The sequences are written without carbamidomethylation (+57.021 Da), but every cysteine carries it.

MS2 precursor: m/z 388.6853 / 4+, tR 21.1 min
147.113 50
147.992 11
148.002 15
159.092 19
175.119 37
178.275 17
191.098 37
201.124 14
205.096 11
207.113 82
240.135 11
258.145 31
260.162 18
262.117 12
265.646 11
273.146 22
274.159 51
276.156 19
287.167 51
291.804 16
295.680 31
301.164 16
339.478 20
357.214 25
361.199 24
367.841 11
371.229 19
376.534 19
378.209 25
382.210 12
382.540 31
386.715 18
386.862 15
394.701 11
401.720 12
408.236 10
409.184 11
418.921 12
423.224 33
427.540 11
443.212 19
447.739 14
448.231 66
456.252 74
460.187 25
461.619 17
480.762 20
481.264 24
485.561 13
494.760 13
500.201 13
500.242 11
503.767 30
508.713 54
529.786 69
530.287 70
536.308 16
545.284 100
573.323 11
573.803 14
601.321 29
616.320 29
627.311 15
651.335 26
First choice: PSSHNGPSHDIFEK (confident, 99%)
Monoisotopic mass: 1550.7114 Da
Precursor mass error: +0.5 ppm
Share of listed intensity explained: 20%
Bond coverage: 10 of 13
Species: Homo sapiens
Precursor neutral mass: 1550.712 Da
Labelled peaks:
ion	m/z
y1	147.11
b4++	205.10
y2-H2O	258.15
b5++	262.12
y2	276.16
b10+++	339.48
y6++	394.70
b4	409.18
y3	423.22
y11+++	427.54
y13+++	485.56
b10-NH3++	500.20
b10++	508.71
y4	536.31
y5	651.34

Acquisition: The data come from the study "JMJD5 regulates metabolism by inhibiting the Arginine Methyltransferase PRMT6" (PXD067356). Species in the dataset: Homo sapiens and Mus musculus. Conditions of this sample: genotype: JMJD5 catalytically dead mutant. The digest was prepared with trypsin. Instrument: Orbitrap Fusion Lumos (fragmentation by HCD).